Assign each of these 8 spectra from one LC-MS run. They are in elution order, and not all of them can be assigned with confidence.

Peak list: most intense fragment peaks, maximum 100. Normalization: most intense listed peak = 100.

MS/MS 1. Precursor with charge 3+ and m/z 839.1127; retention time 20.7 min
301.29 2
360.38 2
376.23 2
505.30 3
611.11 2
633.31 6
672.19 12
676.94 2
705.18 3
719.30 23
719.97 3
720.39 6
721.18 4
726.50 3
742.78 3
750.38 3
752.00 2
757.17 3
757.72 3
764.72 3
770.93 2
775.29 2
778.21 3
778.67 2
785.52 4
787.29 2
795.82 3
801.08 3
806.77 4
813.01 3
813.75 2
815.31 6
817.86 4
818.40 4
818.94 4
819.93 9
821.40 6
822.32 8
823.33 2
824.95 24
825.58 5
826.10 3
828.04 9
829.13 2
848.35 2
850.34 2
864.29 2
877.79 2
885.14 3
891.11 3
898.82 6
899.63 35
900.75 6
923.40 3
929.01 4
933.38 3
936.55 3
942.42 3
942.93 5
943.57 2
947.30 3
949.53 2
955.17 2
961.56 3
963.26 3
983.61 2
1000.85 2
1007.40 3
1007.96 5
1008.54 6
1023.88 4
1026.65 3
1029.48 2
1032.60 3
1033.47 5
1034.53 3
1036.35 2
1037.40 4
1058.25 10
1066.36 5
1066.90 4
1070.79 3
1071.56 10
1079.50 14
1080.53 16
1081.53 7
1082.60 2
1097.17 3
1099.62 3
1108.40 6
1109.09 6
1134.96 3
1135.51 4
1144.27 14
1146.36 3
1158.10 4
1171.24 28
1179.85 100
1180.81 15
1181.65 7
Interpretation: [TMT6plex]-ATTTDELAFTRPYGEQEK[TMT6plex] (prob. 0.99)
Modified residues: a TMT 6/10/11-plex tag on the N-terminus and a TMT 6/10/11-plex tag on K18
Monoisotopic mass: 2514.3008 Da
Explained intensity: 8%
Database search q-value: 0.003
Species: Escherichia coli
Fragment annotation:
  376.23 y1
  505.30 y2
  633.31 y3
  719.30 b5
  848.35 b6
  1079.50 y7

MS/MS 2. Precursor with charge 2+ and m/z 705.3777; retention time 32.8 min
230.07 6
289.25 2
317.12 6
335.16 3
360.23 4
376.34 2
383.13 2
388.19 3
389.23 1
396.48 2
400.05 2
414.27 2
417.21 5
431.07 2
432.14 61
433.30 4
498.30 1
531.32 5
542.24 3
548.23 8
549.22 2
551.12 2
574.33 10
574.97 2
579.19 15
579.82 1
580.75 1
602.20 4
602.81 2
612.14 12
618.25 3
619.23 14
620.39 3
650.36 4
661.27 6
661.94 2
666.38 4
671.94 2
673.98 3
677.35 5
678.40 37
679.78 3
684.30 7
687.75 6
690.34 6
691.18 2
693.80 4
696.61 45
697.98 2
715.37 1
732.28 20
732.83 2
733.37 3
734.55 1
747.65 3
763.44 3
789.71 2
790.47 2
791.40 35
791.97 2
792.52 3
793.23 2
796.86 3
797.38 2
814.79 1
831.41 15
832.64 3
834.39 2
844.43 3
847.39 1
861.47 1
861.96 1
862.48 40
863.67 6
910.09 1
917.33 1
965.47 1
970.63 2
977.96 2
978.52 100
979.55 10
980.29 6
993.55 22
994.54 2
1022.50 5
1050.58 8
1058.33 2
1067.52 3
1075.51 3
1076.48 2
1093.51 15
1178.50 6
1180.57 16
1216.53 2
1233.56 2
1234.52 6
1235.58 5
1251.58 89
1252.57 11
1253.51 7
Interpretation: [TMT6plex]-SDFVLAMGQGR (prob. 0.99)
Modified residues: a TMT 6/10/11-plex tag on the N-terminus
Monoisotopic mass: 1408.7336 Da
Explained intensity: 63%
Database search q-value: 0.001
Species: Escherichia coli
Fragment annotation:
  289.25 a1
  317.12 b1
  360.23 y3
  414.27 b2-H2O
  417.21 y4
  432.14 b2
  433.30 b2 isotope
  548.23 y5
  549.22 y5 isotope
  579.19 b3
  602.20 y6-NH3
  619.23 y6
  620.39 y6 isotope
  650.36 a4
  678.40 b4
  696.61 prec-H2O 2+
  732.28 y7
  763.44 a5
  791.40 b5
  831.41 y8
  844.43 b6-H2O
  862.48 b6
  863.67 b6 isotope
  978.52 y9
  979.55 y9 isotope
  993.55 b7
  994.54 b7 isotope
  1022.50 a8
  1050.58 b8
  1075.51 y10-H2O
  1093.51 y10
  1178.50 b9
  1235.58 b10

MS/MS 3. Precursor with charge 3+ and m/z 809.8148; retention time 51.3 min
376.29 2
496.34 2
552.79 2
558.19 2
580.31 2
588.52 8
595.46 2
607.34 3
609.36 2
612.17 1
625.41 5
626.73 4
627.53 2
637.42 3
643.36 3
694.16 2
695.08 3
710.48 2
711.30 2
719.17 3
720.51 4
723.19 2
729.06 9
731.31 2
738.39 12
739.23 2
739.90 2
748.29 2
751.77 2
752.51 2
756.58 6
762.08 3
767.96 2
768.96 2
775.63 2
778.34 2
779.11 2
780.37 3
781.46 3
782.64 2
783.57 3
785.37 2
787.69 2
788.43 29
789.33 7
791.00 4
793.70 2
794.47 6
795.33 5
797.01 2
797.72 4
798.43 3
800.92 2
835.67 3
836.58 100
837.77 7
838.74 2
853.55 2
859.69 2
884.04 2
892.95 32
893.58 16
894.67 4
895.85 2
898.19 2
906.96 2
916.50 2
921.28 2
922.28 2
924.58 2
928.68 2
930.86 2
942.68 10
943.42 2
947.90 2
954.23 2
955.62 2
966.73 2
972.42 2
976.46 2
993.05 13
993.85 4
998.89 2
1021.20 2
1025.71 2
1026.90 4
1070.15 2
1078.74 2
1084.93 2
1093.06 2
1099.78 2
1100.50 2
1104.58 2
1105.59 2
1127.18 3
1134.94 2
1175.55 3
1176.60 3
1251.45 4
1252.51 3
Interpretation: LESITVLPADDK[TMT6plex]GPVSVTK[TMT6plex] (prob. 0.99)
Modified residues: a TMT 6/10/11-plex tag on K12 and a TMT 6/10/11-plex tag on K19
Monoisotopic mass: 2426.4038 Da
Explained intensity: 48%
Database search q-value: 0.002
Species: Escherichia coli
Fragment annotation:
  625.41 b6-H2O
  643.36 b6
  695.08 y9 2+
  729.06 y17 3+
  738.39 b7-H2O
  739.23 b7-H2O isotope
  788.43 y11 2+
  836.58 y12 2+
  892.95 y13 2+
  924.58 b9
  942.68 y14 2+
  993.05 y15 2+

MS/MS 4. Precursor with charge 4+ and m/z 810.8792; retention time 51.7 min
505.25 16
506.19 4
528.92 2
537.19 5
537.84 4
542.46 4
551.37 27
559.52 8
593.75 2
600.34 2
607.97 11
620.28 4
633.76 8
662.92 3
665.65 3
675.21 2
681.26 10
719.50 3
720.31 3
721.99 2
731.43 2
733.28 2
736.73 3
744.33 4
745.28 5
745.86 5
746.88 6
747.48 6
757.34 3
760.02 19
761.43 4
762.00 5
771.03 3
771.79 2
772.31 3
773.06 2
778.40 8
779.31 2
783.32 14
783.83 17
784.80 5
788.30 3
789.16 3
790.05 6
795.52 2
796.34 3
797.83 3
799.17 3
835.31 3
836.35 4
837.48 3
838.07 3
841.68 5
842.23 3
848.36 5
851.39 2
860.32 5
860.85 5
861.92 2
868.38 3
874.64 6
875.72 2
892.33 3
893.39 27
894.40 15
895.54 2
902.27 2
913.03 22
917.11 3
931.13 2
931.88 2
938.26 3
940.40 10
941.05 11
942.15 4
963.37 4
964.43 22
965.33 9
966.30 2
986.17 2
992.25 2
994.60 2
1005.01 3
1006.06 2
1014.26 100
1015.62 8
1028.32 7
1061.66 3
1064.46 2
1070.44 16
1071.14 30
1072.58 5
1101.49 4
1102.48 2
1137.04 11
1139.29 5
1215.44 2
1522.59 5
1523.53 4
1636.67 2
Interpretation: [TMT6plex]-GFTQDDAHIFC[Carbamidomethyl]TEEQIRDEVN[Deamidated]GC[Carbamidomethyl]IR (prob. 0.95)
Modified residues: a TMT 6/10/11-plex tag on the N-terminus, carbamidomethylation on C11, deamidation on N21 and carbamidomethylation on C23
Monoisotopic mass: 3239.4815 Da
Explained intensity: 51%
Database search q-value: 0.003
Species: Escherichia coli
Fragment annotation:
  505.25 y4
  506.19 y4 isotope
  551.37 b8 2+
  607.97 b9 2+
  620.28 y5
  681.26 b10 2+ or y11 2+
  760.02 y18 3+ or b17 3+
  778.40 b5
  779.31 b5 isotope
  783.83 y19 3+
  848.36 y7
  893.39 b6
  894.40 b6 isotope
  913.03 b21 3+
  940.40 y15 2+
  963.37 y8
  964.43 b7
  965.33 b7 isotope
  1014.26 y16 2+
  1070.44 y17 2+

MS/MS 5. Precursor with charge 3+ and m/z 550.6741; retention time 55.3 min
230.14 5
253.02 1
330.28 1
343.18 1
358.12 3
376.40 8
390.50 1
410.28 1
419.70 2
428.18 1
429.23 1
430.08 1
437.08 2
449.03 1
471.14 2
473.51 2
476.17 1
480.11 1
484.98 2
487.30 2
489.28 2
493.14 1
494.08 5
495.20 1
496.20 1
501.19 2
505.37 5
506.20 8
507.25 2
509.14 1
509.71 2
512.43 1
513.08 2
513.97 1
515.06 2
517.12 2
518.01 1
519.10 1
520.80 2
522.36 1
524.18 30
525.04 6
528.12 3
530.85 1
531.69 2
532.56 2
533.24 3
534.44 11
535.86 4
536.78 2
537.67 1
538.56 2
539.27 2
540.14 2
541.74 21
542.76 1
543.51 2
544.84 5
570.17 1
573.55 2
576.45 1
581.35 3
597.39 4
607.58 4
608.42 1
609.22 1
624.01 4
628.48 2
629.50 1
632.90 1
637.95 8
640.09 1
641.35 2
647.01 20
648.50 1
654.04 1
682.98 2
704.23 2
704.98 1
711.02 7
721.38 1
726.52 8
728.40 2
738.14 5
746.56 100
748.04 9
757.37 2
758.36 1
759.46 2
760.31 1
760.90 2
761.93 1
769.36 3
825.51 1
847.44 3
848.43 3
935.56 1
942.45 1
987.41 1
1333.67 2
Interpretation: no confident match

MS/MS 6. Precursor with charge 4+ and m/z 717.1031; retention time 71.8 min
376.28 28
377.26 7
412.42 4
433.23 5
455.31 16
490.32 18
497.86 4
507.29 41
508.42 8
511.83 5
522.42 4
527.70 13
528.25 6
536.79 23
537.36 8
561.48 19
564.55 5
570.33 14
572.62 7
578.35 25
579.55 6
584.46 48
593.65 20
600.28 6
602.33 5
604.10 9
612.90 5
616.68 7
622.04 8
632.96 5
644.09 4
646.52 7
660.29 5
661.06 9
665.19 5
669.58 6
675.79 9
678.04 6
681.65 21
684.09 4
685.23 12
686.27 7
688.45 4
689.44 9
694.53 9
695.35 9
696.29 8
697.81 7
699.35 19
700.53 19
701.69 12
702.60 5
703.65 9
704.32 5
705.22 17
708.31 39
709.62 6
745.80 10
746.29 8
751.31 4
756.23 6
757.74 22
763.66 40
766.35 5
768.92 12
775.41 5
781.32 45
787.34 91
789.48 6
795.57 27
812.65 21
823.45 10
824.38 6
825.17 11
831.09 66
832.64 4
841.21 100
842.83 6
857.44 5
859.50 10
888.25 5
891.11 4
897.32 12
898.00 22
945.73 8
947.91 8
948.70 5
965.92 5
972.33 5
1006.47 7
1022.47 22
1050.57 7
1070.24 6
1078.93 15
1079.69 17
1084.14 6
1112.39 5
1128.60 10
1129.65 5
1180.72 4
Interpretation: [TMT6plex]-NGQAVGTNTIGSSEAC[Carbamidomethyl]MLGGMAMK[TMT6plex] with a sodium ion in place of a proton (+21.982 Da); the site is not settled (prob. 0.90)
Fragment annotation:
  376.28 y1
  377.26 y1 isotope
  490.32 y2-NH3
  507.29 y2
  508.42 y2 isotope
  578.35 y3
  600.28 b4
  699.35 b5
  766.35 y5
  768.92 y12 2+
  812.65 y13 2+
  823.45 y6
  824.38 y6 isotope
  841.21 y14 2+
  857.44 b7
  897.32 y15 2+
  947.91 y16 2+
  1078.93 b20 2+
  1084.14 y19 2+

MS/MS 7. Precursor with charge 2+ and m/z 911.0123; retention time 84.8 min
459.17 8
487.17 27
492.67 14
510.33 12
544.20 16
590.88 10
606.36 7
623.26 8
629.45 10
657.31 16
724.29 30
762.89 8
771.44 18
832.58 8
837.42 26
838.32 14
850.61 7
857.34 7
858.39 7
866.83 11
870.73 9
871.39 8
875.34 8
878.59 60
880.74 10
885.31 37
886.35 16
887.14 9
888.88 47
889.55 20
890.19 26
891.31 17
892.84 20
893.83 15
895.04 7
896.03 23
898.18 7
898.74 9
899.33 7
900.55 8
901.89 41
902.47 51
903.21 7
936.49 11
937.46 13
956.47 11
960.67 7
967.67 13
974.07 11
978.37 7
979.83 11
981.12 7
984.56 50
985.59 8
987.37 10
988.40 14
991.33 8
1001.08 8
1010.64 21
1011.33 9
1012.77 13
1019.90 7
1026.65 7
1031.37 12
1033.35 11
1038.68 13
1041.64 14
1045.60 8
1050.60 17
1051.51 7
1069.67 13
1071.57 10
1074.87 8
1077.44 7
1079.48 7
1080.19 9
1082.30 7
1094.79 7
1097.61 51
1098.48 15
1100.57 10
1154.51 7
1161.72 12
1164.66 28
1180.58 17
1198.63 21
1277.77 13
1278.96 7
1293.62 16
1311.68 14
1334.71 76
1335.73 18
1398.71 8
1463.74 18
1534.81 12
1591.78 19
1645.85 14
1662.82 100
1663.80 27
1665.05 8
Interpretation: [TMT6plex]-GAEGLNNVITLSTFR (prob. 0.99)
Modified residues: a TMT 6/10/11-plex tag on the N-terminus
Monoisotopic mass: 1819.9995 Da
Explained intensity: 43%
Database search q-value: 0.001
Species: Escherichia coli
Fragment annotation:
  459.17 a3
  487.17 b3
  510.33 y4
  544.20 b4
  606.36 y5-NH3
  623.26 y5
  629.45 a5
  657.31 b5
  724.29 y6
  771.44 b6
  837.42 y7
  838.32 y7 isotope
  857.34 a7
  885.31 b7
  886.35 b7 isotope
  901.89 prec-H2O 2+
  936.49 y8
  984.56 b8
  985.59 b8 isotope
  1050.60 y9
  1051.51 y9 isotope
  1079.48 b9-H2O
  1097.61 b9
  1098.48 b9 isotope
  1164.66 y10
  1180.58 b10-H2O
  1198.63 b10
  1277.77 y11
  1278.96 y11 isotope
  1293.62 b11-H2O
  1311.68 b11
  1334.71 y12
  1335.73 y12 isotope
  1398.71 b12
  1463.74 y13
  1534.81 y14

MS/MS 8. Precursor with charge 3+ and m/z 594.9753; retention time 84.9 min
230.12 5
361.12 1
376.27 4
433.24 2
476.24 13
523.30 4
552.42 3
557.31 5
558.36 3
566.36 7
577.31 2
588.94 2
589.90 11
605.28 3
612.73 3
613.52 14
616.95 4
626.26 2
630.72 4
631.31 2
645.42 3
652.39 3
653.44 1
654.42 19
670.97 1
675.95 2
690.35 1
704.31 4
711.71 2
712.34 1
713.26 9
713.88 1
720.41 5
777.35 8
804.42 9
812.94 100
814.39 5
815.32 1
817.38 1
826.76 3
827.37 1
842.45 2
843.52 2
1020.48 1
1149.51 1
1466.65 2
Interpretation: [TMT6plex]-MDEVIYEEFK[TMT6plex] with a sodium ion in place of a proton (+21.982 Da) (unlocalised) (prob. 0.90)
Species: Escherichia coli
Fragment annotation:
  376.27 y1
  476.24 b2
  523.30 y2
  557.31 b7-H2O 2+
  566.36 b7 2+
  588.94 prec-H2O 3+
  589.90 y7 2+
  605.28 b3
  630.72 b8 2+
  645.42 y8-H2O 2+
  652.39 y3
  653.44 y3 isotope
  654.42 y8 2+
  704.31 b4
  817.38 b5

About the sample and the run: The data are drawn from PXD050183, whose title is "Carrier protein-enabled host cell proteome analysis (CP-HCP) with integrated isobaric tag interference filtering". Species sampled: Escherichia coli. Sample conditions: strain: DH5-alpha; material: cell lysate digest; medium: LB broth. The digest was prepared with trypsin. Instrument: Orbitrap Fusion, CID. Fragment m/z values are accurate only to about 0.5.